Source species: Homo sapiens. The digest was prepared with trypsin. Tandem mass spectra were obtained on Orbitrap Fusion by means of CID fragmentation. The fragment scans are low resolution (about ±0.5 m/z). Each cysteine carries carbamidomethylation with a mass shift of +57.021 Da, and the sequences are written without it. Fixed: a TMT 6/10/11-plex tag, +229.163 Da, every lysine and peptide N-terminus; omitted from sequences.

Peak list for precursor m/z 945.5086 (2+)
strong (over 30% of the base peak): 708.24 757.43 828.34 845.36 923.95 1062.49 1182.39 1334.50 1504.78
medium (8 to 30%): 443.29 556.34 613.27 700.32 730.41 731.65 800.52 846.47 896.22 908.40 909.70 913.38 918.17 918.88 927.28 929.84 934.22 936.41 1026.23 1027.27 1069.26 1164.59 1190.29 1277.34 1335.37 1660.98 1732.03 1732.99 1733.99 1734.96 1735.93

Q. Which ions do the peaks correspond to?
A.
y5 708.24
y7 +SL 908.40
y9 +PG 1062.49
y11 +GA 1190.29
y12 +S 1277.34
y13 +G 1334.50
y15 +GL 1504.78
b3 +GVG 443.29
b4 +L 556.34
b5 +G 613.27
b6 +S 700.32
b7 +G 757.43
b8 +A 828.34
b11 +PGS 1069.26
b12 +L 1182.39
b12-H2O 1164.59
p-H2O^2+ 936.41
y13 13C 1335.37

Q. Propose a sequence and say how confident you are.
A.
#1 GVGLGSGAPGSLPCYLR	99%

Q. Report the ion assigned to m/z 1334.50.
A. m/z 1334.50 represents y13, namely the last 13 residues (GSGAPGSLPCYLR), charge 1+.

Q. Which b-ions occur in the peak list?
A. b3, b4, b5, b6, b7, b8, b11 and b12.

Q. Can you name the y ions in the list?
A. y5, y7, y9, y11, y12, y13 and y15.